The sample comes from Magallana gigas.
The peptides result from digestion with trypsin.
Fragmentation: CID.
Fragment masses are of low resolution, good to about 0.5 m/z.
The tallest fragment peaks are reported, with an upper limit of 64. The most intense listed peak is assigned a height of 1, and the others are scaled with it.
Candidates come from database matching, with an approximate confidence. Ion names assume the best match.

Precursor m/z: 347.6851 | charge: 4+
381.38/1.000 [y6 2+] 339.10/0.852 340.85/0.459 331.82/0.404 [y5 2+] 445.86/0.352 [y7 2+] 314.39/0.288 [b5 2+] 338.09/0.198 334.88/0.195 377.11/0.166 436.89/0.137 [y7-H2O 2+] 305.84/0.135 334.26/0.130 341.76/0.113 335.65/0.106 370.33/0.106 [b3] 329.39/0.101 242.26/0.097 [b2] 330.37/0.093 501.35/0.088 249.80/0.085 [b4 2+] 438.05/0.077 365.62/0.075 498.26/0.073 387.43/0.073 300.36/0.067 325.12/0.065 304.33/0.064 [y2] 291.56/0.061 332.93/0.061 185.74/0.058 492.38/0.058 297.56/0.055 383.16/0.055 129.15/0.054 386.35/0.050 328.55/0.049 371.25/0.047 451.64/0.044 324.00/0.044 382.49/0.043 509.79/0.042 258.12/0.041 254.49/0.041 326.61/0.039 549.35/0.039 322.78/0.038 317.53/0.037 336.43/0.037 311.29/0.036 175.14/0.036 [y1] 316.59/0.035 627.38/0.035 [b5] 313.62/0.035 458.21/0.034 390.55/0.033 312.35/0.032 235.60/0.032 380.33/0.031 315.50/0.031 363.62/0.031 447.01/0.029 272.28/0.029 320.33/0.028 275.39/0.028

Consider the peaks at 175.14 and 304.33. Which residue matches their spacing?
Delta = 129.19; match: glutamate (E) (residue mass 129.04).

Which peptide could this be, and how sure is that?
KIQQEVDKDER 0.99

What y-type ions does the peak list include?
y1, y2, y5, y6 and y7.

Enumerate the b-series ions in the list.
b2, b3, b4 and b5.